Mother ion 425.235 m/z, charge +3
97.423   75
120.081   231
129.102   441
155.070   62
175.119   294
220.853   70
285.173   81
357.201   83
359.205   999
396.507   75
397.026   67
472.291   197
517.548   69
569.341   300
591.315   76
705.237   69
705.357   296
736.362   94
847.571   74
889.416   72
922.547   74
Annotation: 175.119 -> y1+ +R | 359.205 -> y3+ +SP | 472.291 -> y4+ +I | 569.341 -> y5+ +P | 285.173 -> y5++ | 591.315 -> b5+ | 705.357 -> b6+ +N | 120.081 -> Imm-F
Putative IDs:
  FKLSDNPISPR - 98%
PTMs: none
Molecular formula: C57H92N16O17
Monoisotopic mass: 1272.6826 Da
Cleavages seen: 5 of 10
Source protein: 2-oxoacid oxidoreductase (ferredoxin) (NVIE_029480, A0A060HUY1)
Protein's organism: Nitrososphaera viennensis

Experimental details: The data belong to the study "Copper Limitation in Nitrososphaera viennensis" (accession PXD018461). The analysed material came from Nitrososphaera viennensis EN76. Proteolytic enzyme: trypsin. The mass spectrometer was Q Exactive Plus. The software merged each recognised isotope cluster into one peak at charge 1.